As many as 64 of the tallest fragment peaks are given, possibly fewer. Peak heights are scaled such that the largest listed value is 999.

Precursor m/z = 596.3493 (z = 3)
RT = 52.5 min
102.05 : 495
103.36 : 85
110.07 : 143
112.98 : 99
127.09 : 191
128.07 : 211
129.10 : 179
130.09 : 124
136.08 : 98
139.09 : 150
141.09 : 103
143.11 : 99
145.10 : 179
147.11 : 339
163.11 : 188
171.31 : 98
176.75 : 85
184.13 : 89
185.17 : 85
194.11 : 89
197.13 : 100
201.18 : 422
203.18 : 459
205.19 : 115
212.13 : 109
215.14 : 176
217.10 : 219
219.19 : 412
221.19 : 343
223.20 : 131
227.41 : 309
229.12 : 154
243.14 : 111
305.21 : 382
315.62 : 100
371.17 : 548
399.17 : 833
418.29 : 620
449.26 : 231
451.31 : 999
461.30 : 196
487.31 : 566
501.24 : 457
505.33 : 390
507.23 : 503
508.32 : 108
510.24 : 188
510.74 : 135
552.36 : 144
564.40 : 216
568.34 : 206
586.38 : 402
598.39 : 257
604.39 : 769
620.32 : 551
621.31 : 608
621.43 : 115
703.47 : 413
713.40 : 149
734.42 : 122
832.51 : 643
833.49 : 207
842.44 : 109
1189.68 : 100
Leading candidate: [iTRAQ8plex]-ISVVELEDFK[iTRAQ8plex] - near certain, 99%
Calculated monoisotopic mass: 1786.0338 Da
Precursor error: -4.3 ppm
Intensity explained: 36%
Bonds covered: 9 of 9
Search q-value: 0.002
Precursor neutral mass: 1786.026 Da
Residues whose order the peaks leave open: none
Matched peaks: 102.05 is E immonium | 305.21 is cleaved tag | 418.29 is b1 | 451.31 is y1 | 487.31 is b2-H2O | 505.33 is b2 | 586.38 is b3-H2O | 598.39 is y2 | 604.39 is b3 | 703.47 is b4 | 713.40 is y3 | 832.51 is b5 | 842.44 is y4 | 1189.68 is b8

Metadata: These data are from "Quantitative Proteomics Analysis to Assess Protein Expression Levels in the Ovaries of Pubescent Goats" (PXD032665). The biological source of the sample is Capra hircus. Enzyme: trypsin. The peptides were measured on Q Exactive HF.